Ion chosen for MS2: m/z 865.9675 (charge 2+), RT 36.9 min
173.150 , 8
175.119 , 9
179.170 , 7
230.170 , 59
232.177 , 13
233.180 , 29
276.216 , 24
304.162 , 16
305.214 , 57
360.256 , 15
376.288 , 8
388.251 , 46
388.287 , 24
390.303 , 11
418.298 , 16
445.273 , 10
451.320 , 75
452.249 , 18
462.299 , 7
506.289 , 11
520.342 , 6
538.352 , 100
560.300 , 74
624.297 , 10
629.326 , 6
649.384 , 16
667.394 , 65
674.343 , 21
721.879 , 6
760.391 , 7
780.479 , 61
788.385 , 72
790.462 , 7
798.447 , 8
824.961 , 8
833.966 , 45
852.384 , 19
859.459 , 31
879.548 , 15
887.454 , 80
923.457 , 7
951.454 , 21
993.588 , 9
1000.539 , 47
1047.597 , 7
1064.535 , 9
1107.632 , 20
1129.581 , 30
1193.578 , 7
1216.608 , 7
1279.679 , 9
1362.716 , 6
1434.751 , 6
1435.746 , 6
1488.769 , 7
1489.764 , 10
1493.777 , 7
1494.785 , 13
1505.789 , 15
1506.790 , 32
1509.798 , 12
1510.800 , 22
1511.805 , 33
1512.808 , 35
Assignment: [TMTpro]-M[Oxidation]GDNNVIESK[TMTpro]
Probability correct: 99%
Other candidates: -
Mods: a TMTpro tag on the N-terminus, oxidation on M1 and a TMTpro tag on K10 | Error: +2.2 ppm | Matched intensity: 61% | Observed mass: 1729.920 Da | Order not shown by the fragments: G2-D3
Identified fragments:
y1	451.320
y2	538.352
y3	667.394
y4	780.479
y5	879.548
y6	993.588
y7	1107.632
y9	1279.679
b1	452.249
b3	624.297
b5	852.384
b6	951.454
b7	1064.535
b8	1193.578
y2-H2O	520.342
y3-H2O	649.384
b2-CH4SO	445.273
b3-CH4SO	560.300
b4-CH4SO	674.343
b5-CH4SO	788.385
b6-CH4SO	887.454
b7-CH4SO	1000.539
b8-CH4SO	1129.581
b9-CH4SO	1216.608
a6	923.457
precursor-CH4SO^2	833.966
tag ion	305.214

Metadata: Taxon: Rattus norvegicus. Experimental condition: material: whole brain. Protein cleavage by trypsin. Instrument: Orbitrap Fusion, HCD.